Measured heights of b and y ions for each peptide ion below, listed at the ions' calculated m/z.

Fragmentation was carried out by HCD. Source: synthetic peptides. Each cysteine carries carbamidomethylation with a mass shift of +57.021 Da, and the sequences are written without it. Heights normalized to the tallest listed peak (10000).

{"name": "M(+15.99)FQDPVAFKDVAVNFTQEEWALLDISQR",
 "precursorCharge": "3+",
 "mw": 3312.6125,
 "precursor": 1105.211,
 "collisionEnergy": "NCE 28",
 "x": [175.119, 295.111, 303.178, 390.210, 423.170, 503.294, 538.197, 618.321, 635.249, 731.405, 734.318, 805.355, 844.489, 913.943, 915.526, 952.423, 1080.518, 1101.605, 1107.015, 1195.545, 1230.648, 1294.614, 1359.690, 1365.651, 1388.719, 1464.719, 1487.749, 1578.762, 1588.797],
 "I": [5532, 2827, 1765, 7300, 3274, 7905, 5703, 9595, 1066, 9639, 2585, 2195, 8403, 828, 10000, 2369, 1089, 7197, 773, 1133, 5508, 1842, 4446, 1373, 1061, 2328, 2986, 867, 1227],
 "ion": ["y1", "b2", "y2", "y3", "b3", "y4", "b4", "y5", "b5", "y6", "b6", "b7", "y7", "b16^2", "y8", "b8", "b9", "y9", "b19^2", "b10", "y10", "b11", "y11", "b12", "y24^2", "b13", "y12", "b14", "y13"]}

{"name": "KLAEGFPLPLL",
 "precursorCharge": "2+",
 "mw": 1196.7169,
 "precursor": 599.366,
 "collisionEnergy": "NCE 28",
 "x": [132.102, 242.186, 245.186, 313.223, 323.682, 342.239, 372.208, 428.750, 442.266, 455.323, 477.276, 499.287, 533.818, 552.376, 646.356, 699.444, 743.409, 756.465, 856.493, 885.508, 953.545, 956.545, 1066.630],
 "I": [446, 41, 343, 97, 40, 6636, 1007, 687, 200, 119, 2817, 85, 295, 541, 1331, 52, 220, 39, 10000, 32, 37, 40, 835],
 "ion": ["y1", "b2", "y2", "b3", "b6^2", "y3", "b7^2", "b8^2", "b4", "y4", "b9^2", "b5", "b10^2", "y5", "b6", "y6", "b7", "y7", "b8", "y8", "b9", "y9", "b10"]}

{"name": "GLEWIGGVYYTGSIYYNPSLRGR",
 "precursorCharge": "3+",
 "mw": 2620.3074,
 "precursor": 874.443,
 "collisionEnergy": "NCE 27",
 "x": [171.113, 175.119, 300.155, 486.235, 599.319, 823.918, 905.450, 954.984, 983.495, 1012.005, 1068.547, 1161.587, 1226.108],
 "I": [548, 247, 765, 1194, 688, 747, 1263, 439, 1948, 10000, 3516, 1504, 338],
 "ion": ["b2", "y1", "b3", "b4", "b5", "y14^2", "y15^2", "y16^2", "y17^2", "y18^2", "y19^2", "y20^2", "y21^2"]}

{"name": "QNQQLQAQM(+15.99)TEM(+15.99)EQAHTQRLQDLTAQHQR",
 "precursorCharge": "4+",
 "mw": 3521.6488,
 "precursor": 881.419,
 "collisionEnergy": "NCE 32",
 "x": [175.119, 243.109, 371.167, 499.226, 612.310, 683.371, 736.363, 740.369, 740.380, 797.924, 852.396, 853.464, 866.453, 901.972, 928.433, 928.436, 971.123, 1030.523, 1104.040, 1219.085],
 "I": [4548, 7544, 9897, 3005, 1982, 2708, 2559, 3521, 3521, 8232, 4766, 7334, 10000, 7314, 6050, 6050, 3635, 6885, 3762, 3352],
 "ion": ["y1", "b2", "b3", "b4", "b5", "y11^2", "y18^3", "b6", "y6", "y13^2", "b21^3", "y7", "y14^2", "y15^2", "b23^3", "y23^3", "y24^3", "y17^2", "y18^2", "y20^2"]}

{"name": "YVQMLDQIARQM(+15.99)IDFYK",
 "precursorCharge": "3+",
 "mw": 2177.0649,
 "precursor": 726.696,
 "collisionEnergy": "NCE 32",
 "x": [147.113, 263.139, 310.176, 391.198, 457.245, 522.238, 558.779, 572.271, 594.298, 635.322, 650.840, 685.356, 714.869, 772.382, 828.924, 861.421, 878.408, 894.445, 958.474, 991.492, 1008.008, 1116.551, 1187.588, 1300.672, 1543.757],
 "I": [9668, 8340, 10000, 8599, 9185, 1016, 964, 4060, 3435, 771, 2435, 1263, 4790, 5942, 5942, 633, 587, 9590, 7871, 701, 904, 478, 1069, 483, 1119],
 "ion": ["y1", "b2", "y2", "b3", "y3", "b4", "y8^2", "y4", "y9^2", "b5", "y10^2", "y5", "y11^2", "y12^2", "y13^2", "b14^2", "b7", "y14^2", "y15^2", "b8", "y16^2", "y8", "y9", "y10", "y12"]}

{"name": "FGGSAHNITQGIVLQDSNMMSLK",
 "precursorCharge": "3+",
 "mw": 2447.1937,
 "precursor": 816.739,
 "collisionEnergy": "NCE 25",
 "x": [147.113, 260.197, 347.229, 478.269, 507.244, 527.239, 535.754, 583.781, 592.296, 633.315, 641.831, 689.857, 698.373, 718.368, 723.353, 762.402, 782.397, 784.374, 810.385, 885.421, 920.453, 925.412, 946.484, 985.973, 1013.480, 1053.470, 1070.501, 1095.009, 1166.554, 1183.585, 1265.623, 1282.654, 1395.738],
 "I": [1479, 718, 3142, 1484, 1219, 2394, 10000, 4377, 7788, 1902, 6763, 382, 1270, 1647, 1005, 453, 590, 1820, 3081, 1265, 455, 7783, 407, 509, 1284, 8291, 4319, 582, 7314, 4702, 4670, 2920, 721],
 "ion": ["y1", "y2", "y3", "y4", "b10^2", "y9^2", "b11^2", "y10^2", "b12^2", "y11^2", "b13^2", "y12^2", "b14^2", "y13^2", "y6", "b15^2", "y14^2", "b8", "y7", "b9", "b18^2", "y8", "y17^2", "b19^2", "b10", "y9", "b11", "b21^2", "y10", "b12", "y11", "b13", "b14"]}

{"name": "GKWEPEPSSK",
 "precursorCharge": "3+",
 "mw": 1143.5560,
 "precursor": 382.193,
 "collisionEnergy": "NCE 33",
 "x": [147.113, 161.092, 186.124, 209.618, 234.145, 251.126, 299.653, 321.177, 322.666, 364.174, 372.203, 418.230, 456.217, 501.246, 547.272, 598.298, 644.325, 727.341],
 "I": [2106, 121, 2037, 2825, 4263, 144, 764, 4780, 333, 118, 1098, 10000, 410, 3984, 210, 1042, 328, 156],
 "ion": ["y1", "y3^2", "b2", "y4^2", "y2", "b4^2", "b5^2", "y3", "y6^2", "b6^2", "b3", "y4", "b8^2", "b4", "y5", "b5", "y6", "b6"]}

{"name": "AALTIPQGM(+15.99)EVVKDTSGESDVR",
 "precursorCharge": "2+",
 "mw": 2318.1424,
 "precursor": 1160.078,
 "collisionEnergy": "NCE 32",
 "x": [143.081, 175.119, 256.166, 274.187, 357.213, 470.297, 476.246, 662.310, 749.342, 812.878, 850.390, 925.433, 965.417, 981.975, 1032.499, 1089.041, 1093.512, 1127.577, 1192.580, 1291.649, 1420.691, 1567.727, 1624.748, 1849.860],
 "I": [573, 509, 1882, 5713, 5562, 436, 876, 398, 684, 793, 3535, 10000, 1897, 1135, 452, 578, 2316, 371, 1819, 1051, 754, 333, 685, 4736],
 "ion": ["b2", "y1", "b3", "y2", "b4", "b5", "y4", "y6", "y7", "y15^2", "y8", "y17^2", "y9", "y18^2", "y19^2", "y20^2", "y10", "b11", "y11", "y12", "y13", "y14", "y15", "y17"]}

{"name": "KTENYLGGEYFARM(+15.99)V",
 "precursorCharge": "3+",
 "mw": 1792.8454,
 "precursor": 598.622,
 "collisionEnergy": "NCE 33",
 "x": [118.086, 230.150, 246.634, 265.122, 318.653, 320.168, 359.193, 401.699, 403.706, 421.223, 432.217, 473.235, 492.260, 636.299, 639.328, 749.383, 765.373, 802.392, 806.404, 838.891, 863.426, 931.434, 988.456, 992.468, 1045.477, 1155.532],
 "I": [2627, 478, 129, 1395, 228, 1721, 436, 1109, 413, 2496, 128, 1886, 10000, 6033, 9840, 1901, 541, 3693, 906, 230, 1624, 455, 390, 3664, 1515, 715],
 "ion": ["y1", "b2", "y4^2", "y2", "b5^2", "y5^2", "b3", "y6^2", "b7^2", "y3", "b8^2", "b4", "y4", "b5", "y5", "b6", "b13^2", "y6", "b7", "b14^2", "b8", "y7", "y8", "b9", "y9", "b10"]}

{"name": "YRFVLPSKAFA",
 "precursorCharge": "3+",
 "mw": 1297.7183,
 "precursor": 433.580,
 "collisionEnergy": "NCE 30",
 "x": [234.124, 237.123, 283.658, 308.160, 310.674, 320.172, 367.216, 436.255, 467.240, 523.287, 531.808, 566.309, 620.340, 679.393, 733.424, 863.477],
 "I": [104, 181, 89, 72, 3643, 1136, 253, 801, 3008, 1421, 106, 10000, 4680, 1868, 102, 53],
 "ion": ["b3^2", "y2", "b4^2", "y3", "y6^2", "b2", "y7^2", "y4", "b3", "y5", "b9^2", "b4", "y6", "b5", "y7", "b7"]}

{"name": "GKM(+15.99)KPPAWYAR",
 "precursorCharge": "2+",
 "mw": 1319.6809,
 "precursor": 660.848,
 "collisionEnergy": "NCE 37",
 "x": [175.119, 186.124, 333.159, 382.198, 409.219, 430.724, 595.299, 666.336, 763.389, 860.441, 988.536],
 "I": [1001, 2090, 369, 334, 242, 1157, 314, 347, 1923, 10000, 1530],
 "ion": ["y1", "b2", "b3", "y6^2", "y3", "y7^2", "y4", "y5", "y6", "y7", "y8"]}